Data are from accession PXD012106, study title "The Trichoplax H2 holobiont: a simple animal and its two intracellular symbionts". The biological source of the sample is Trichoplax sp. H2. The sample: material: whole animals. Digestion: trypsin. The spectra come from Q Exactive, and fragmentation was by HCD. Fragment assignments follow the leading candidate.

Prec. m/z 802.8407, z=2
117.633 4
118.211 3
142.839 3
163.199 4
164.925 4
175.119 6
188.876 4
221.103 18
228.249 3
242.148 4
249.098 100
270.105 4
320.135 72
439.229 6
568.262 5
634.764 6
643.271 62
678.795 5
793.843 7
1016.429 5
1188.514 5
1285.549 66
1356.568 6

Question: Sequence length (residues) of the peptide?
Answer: 14 amino acid residues.

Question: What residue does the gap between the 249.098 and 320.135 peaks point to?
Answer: The residue matching the gap of 71.037 is alanine (A), residue mass 71.037.

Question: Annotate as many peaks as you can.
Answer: y1 = 175.119 | a2 = 221.103 | b2 = 249.098 | int(PGD) = 270.105 | b3 = 320.135 | y3 = 439.229 | y4 = 568.262 | y11-17^2 = 634.764 | y11^2 = 643.271 | y12^2 = 678.795 | parent-18^2 = 793.843 | y8 = 1016.429 | y10 = 1188.514 | y11 = 1285.549 | y12 = 1356.568

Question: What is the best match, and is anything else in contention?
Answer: (pyro)-QHAPGDNNGYEYTR
Confidence: 99%